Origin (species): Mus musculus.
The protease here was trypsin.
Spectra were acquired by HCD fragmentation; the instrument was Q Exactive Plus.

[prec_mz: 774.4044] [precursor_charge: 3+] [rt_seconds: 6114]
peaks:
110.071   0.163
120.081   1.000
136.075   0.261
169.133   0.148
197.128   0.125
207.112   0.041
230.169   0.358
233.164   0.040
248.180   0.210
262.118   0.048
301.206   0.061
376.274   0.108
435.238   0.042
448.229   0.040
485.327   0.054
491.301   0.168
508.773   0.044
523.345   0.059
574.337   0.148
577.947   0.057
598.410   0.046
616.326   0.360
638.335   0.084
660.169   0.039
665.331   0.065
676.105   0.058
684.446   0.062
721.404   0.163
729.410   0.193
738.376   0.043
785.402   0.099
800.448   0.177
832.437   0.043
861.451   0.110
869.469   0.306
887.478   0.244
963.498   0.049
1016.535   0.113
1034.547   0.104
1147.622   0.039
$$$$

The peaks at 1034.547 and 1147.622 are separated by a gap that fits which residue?
Observed difference: 113.075. Matching residue: leucine or isoleucine (L/I). Residue mass: 113.084.

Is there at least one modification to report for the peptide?
Yes; a TMT 6/10/11-plex tag on the N-terminus, oxidation on M13 and a TMT 6/10/11-plex tag on K14.

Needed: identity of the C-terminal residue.
Aspartate, i.e. D.

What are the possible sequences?
(tmt)-AWEIASFIFNQFM(ox)K(tmt)D (prob. 99%)

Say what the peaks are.
120.081	imm F
230.169	cleaved tag
262.118	internal-FN
301.206	b(1)
448.229	y(5)-H2O^2+
491.301	y(2)
574.337	y(3)-CH4SO
616.326	b(3)
638.335	y(3)
721.404	y(4)-CH4SO
729.410	b(4)
785.402	y(4)
800.448	b(5)
869.469	b(6)-H2O
887.478	b(6)
1016.535	b(7)-H2O
1034.547	b(7)
1147.622	b(8)